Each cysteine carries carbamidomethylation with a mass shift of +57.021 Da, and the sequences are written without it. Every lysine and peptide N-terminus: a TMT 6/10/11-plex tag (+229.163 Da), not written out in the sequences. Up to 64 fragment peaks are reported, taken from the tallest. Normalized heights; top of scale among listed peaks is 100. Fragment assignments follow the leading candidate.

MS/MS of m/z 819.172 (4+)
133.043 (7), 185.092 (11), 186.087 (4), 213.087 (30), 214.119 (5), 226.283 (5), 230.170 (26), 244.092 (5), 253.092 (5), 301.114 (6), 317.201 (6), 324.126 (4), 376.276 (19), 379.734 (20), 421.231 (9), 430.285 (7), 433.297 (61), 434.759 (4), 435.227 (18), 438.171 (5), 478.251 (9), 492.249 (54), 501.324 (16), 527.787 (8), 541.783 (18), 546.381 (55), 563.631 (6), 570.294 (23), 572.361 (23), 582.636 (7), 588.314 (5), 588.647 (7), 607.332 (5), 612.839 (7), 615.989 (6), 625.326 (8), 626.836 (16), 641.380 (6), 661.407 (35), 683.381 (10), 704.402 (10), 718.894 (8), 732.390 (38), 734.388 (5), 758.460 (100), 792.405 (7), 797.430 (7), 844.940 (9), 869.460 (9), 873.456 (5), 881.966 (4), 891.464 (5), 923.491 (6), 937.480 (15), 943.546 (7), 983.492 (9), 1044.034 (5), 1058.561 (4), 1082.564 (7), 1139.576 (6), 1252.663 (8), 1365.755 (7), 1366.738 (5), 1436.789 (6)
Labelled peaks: y1 +K (376.28), y2 +G (433.30), y3 +L (546.38), y4 +D (661.41), y5 +P (758.46), y5++ (379.73), y7 +GQ (943.55), y8 +D (1058.56), b1 +S (317.20), b2 +I (430.29), b3 +A (501.32), b4 +A (572.36), b5 +C (732.39), b6++ +H (435.23), b7 +N (983.49), b7++ (492.25), b8 +V (1082.56), b8++ (541.78), b9 +G (1139.58), b9++ (570.29), b10 +L (1252.66), b10++ (626.84), b11 +L (1365.76), b11++ (683.38), b12 +A (1436.79), b12++ (718.89), b14++ +HD (844.94), b14+++ (563.63), b15++ +G (873.46), b15+++ (582.64), b16++ +Q (937.48), b16+++ (625.33), b18++ +VN (1044.03), y6-H2O++ (434.76), int PD-CO (185.09), int GQ (186.09), int PD (213.09), int NV (214.12), int NE (244.09), int HD (253.09), int DGQ (301.11), int HDGQ (438.17), immonium C(cam) (133.04), intact tag (230.17)
Putative peptide: SIAACHNVGLLAHDGQVNEDGQPDLGK, near certain, 99%
PTMs: only the fixed ones; Elemental formula: C133[13C]8H227N39[15N]2O46S; Cleavages seen: 23 of 26; Protein's organism: Homo sapiens; Residues whose order the peaks leave open: H13-D14, V17-N18, G21-Q22

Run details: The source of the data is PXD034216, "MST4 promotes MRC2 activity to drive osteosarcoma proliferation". The sample was taken from Homo sapiens. The sample: strain: SaOS-2; material: osteosarcoma cells; tmt mix: MST4 overexpression and empty vector control, three replicates each. Digestion was done with trypsin. Instrument used: Orbitrap Fusion. Fragmentation used: HCD.